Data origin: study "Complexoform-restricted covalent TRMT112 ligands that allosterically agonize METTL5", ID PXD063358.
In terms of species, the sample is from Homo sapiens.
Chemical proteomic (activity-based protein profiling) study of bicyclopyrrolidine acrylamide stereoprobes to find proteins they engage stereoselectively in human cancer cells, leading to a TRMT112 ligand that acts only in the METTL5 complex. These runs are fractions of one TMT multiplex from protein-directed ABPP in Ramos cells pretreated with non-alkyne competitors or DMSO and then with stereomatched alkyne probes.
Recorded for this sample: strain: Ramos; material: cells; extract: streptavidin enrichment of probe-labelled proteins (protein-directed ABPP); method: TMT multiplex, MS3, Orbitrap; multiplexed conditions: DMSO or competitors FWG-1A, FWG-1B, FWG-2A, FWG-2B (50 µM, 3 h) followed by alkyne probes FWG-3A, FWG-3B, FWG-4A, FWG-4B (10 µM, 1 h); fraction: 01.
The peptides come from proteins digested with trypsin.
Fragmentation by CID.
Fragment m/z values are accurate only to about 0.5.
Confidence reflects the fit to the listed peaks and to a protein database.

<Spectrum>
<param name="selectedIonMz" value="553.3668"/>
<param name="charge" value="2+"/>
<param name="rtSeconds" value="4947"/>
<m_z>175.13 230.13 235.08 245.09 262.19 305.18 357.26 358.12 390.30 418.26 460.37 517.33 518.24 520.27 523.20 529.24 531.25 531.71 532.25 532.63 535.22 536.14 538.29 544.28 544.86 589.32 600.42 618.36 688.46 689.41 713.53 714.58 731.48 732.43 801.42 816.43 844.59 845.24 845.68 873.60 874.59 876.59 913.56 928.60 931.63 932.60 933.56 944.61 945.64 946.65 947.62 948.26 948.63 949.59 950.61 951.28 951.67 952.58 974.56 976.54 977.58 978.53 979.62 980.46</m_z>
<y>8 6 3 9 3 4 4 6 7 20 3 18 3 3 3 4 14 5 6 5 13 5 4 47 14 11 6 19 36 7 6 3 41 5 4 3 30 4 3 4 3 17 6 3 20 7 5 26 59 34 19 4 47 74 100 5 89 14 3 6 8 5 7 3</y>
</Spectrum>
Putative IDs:
1. [TMTpro]-LVTLISR - 75%
2. [TMTpro]-LVTLLSR - 25%
Neutral mass: 1104.719 Da
Annotation, taking the likeliest candidate: y1 (175.13), y2 (262.19), y5 (589.32), y6 (688.46), b1 (418.26), b2 (517.33), b3 (618.36), b4 (731.48), b5 (844.59), b6 (931.63), y2-NH3 (245.09), y3-H2O (357.26), y3-NH3 (358.12), b3-H2O (600.42), b4-H2O (713.53), b6-H2O (913.56), a1 (390.30), parent-H2O²⁺ (544.28), b2+i (518.24), y6+i (689.41), b4-H2O+i (714.58), b4+i (732.43), b6+i (932.60)